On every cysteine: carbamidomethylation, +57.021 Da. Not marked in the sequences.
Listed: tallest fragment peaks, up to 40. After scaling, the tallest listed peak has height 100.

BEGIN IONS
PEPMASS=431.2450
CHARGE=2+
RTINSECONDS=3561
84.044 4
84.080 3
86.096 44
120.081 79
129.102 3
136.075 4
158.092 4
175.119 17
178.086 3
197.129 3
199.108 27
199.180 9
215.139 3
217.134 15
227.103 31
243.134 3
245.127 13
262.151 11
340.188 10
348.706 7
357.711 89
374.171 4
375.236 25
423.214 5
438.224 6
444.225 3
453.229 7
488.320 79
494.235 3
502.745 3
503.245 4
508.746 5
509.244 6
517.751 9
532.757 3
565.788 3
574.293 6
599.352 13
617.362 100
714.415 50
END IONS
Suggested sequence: FPELLSR [0.99]
Chemical formula: C40H64N10O11
Theoretical neutral mass: 860.4756 Da
Bonds covered: 6 of 6
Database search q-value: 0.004
What each peak is: 617.36 (y5) | 357.71 (y6++) | 488.32 (y4) | 120.08 (F immonium) | 714.42 (y6) | 86.10 (L/I immonium) | 227.10 (internal PE) | 199.11 (internal PE-CO) | 375.24 (y3) | 175.12 (y1) | 217.13 (a2) | 245.13 (b2) | 599.35 (y5-H2O) | 262.15 (y2) | 340.19 (internal PEL) | 348.71 (y6-H2O++) | 158.09 (y1-NH3) | 84.04 (E-H2O immonium) | 374.17 (b3) | 215.14 (internal EL-CO) | 243.13 (internal EL)

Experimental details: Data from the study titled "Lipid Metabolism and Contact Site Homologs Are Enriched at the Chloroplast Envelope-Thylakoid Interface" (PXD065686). Species sampled: Lathyrus oleraceus. Recorded for this sample: material: chloroplast membrane fraction; extract: sucrose gradient membrane fraction, in-gel tryptic digest. Cleavage enzyme: trypsin. The instrument in this experiment was Orbitrap Eclipse.